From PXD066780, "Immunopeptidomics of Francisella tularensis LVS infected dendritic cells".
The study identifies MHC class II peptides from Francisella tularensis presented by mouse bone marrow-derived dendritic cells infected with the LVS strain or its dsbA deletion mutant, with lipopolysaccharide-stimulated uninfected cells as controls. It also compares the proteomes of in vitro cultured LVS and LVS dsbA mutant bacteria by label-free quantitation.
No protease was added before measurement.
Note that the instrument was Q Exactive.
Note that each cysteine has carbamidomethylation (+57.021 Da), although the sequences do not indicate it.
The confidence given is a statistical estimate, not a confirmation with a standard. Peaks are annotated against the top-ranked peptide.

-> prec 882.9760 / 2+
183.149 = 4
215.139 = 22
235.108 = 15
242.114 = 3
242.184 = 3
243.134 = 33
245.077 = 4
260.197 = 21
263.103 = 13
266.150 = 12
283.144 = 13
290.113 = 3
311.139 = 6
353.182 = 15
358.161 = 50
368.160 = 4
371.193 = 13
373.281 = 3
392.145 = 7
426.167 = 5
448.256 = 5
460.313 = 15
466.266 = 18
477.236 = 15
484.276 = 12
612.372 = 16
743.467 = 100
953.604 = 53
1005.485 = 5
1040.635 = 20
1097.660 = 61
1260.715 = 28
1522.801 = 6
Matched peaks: 215.139 [a2]; 235.108 [internal DF-CO]; 242.114 [internal GSP]; 242.184 [y2-H2O]; 243.134 [b2]; 245.077 [internal ED]; 260.197 [y2]; 263.103 [internal DF]; 283.144 [internal FY-CO]; 311.139 [internal FY]; 358.161 [b3]; 368.160 [internal FYG]; 371.193 [internal PSVS]; 373.281 [y3]; 392.145 [internal EDF]; 426.167 [internal DFY]; 460.313 [y4]; 484.276 [internal PSVSL]; 612.372 [internal PSVSLK]; 743.467 [y7]; 953.604 [y9]; 1040.635 [y10]; 1097.660 [y11]; 1260.715 [y12]
Sequences that fit:
  LEDFYGSPIPSVSLKL (prob. 99%)
PTMs: none
Matched intensity: 86%
Bonds covered: 10 of 15
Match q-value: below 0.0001
Source protein: Adhesion G protein-coupled receptor E5 (Adgre5, Q9Z0M6)
Protein's organism: Mus musculus
Neutral mass: 1763.937 Da
Order not fixed by the main ion series: L1-E2, P8-I9, P10-V12, K15-L16